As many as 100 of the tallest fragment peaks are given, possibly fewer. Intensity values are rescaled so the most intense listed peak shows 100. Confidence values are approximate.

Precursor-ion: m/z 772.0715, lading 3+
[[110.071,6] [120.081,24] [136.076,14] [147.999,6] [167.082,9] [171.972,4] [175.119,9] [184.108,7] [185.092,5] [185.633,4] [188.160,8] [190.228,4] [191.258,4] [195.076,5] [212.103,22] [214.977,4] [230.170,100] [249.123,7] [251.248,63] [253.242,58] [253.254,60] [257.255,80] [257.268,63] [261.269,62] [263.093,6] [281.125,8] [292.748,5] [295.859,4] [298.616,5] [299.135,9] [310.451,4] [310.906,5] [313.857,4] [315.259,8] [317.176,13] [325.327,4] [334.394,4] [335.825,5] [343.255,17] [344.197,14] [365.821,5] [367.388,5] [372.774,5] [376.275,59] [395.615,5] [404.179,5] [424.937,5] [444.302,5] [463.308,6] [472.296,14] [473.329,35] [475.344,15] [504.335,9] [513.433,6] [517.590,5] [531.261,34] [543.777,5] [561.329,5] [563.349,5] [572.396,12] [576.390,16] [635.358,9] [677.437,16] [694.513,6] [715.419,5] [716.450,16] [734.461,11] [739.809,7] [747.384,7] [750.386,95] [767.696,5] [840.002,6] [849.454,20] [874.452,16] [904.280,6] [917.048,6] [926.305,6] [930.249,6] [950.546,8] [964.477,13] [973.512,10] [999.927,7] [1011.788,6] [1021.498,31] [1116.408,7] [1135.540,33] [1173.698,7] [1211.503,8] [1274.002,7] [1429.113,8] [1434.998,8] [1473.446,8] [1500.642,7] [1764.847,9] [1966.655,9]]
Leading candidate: [TMT6plex]-IEYDVN[Deamidated]GNPNSFGTTVK[TMT6plex]
Chance of being right: 99%
Error: +1.4 ppm; Bonds covered: 13 of 16; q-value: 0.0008; Neutral mass: 2313.193 Da
Explained peaks:
m/z 120.08: immonium F
m/z 136.08: immonium Y
m/z 230.17: cleaved tag
m/z 281.13: internal PNS-H2O
m/z 299.14: internal PNS
m/z 315.26: a(1)
m/z 343.26: b(1)
m/z 376.28: y(1)
m/z 444.30: a(2)
m/z 472.30: b(2)
m/z 475.34: y(2)
m/z 576.39: y(3)
m/z 635.36: b(3)
m/z 677.44: y(4)
m/z 716.45: y(5)-H2O
m/z 734.46: y(5)
m/z 750.39: b(4)
m/z 849.45: b(5)
m/z 950.55: y(7)-H2O
m/z 964.48: b(6)
m/z 1021.50: b(7)
m/z 1135.54: b(8)

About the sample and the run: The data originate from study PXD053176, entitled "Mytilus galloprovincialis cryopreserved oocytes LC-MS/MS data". Origin (species): Mytilus galloprovincialis. The sample: material: oocytes; multiplexed conditions: seawater control, DMSO 1.5 M, ethylene glycol 1.5 M, each cryoprotectant with flash freezing or monitored slow freezing; fraction: 4. Enzymatic digestion was performed using trypsin. The measurements were made on LTQ Orbitrap Elite.